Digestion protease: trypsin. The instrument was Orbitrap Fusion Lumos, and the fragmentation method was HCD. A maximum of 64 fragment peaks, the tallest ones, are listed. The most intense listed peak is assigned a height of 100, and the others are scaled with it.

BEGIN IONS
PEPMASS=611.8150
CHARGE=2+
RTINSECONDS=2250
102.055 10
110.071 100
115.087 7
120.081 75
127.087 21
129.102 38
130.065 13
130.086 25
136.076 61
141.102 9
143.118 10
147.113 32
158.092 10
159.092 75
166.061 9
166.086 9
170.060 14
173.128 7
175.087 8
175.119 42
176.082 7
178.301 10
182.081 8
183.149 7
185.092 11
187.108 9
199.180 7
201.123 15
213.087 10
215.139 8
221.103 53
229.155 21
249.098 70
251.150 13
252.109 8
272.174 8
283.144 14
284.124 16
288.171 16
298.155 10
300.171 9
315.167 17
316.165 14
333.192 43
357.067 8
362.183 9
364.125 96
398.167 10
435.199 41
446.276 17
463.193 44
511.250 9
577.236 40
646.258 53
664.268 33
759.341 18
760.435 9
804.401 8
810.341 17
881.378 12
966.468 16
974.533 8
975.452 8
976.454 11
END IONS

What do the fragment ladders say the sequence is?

Taking the precursor at m/z 611.8150 with its charge of 2+, we get a neutral mass of 1221.615 Da.

Take water plus a proton (19.018) as the start and read the y series from the C-terminus:
y1 147.113: +128.095 = K
y2 333.192: +186.079 = W
y3 446.276: +113.084 = L/I
y? 760.435: +314.159 = a mass that would fit K + W
y? 974.533: +214.098 = a mass that would fit D + V
Spacing between the final y ion and MH+: 248.09 = a mass that would fit M(+15.99) + T

b ions read from the N-terminal end; the starting point is a proton (1.007):
b2 249.098: +248.091 = a mass that would fit M(+15.99) + T
b3 364.125: +115.027 = D
b4 463.193: +99.068 = V
b5 577.236: +114.043 = N
b6 664.268: +87.032 = S

The complement of y 446.276 lies 113.09 from b 664.268: L/I

From these steps alone: <248.091>DVNSLLWK. L = Leu or Ile.

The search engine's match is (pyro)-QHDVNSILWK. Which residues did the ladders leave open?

(pyro)-QH weighs 248.091, for the gap of 248.091.
The whole peptide comes to 1221.614 Da, against 1221.615 measured.

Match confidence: 99%
Peak labels: 147.113 (y1 +K) | 333.192 (y2 +W) | 446.276 (y3 +L) | 760.435 (y6 +NSI) | 974.533 (y8 +DV) | 249.098 (b2 +(pyro)-QH) | 364.125 (b3 +D) | 463.193 (b4 +V) | 577.236 (b5 +N) | 664.268 (b6 +S) | 129.102 (y1-H2O) | 130.086 (y1-NH3) | 316.165 (y2-NH3) | 646.258 (b6-H2O) | 759.341 (b7-H2O) | 221.103 (a2) | 435.199 (a4) | 173.128 (SI-CO internal) | 201.123 (SI internal) | 272.174 (LW-CO internal) | 300.171 (LW internal) | 315.167 (NSI internal) | 110.071 (imm(H)) | 159.092 (imm(W))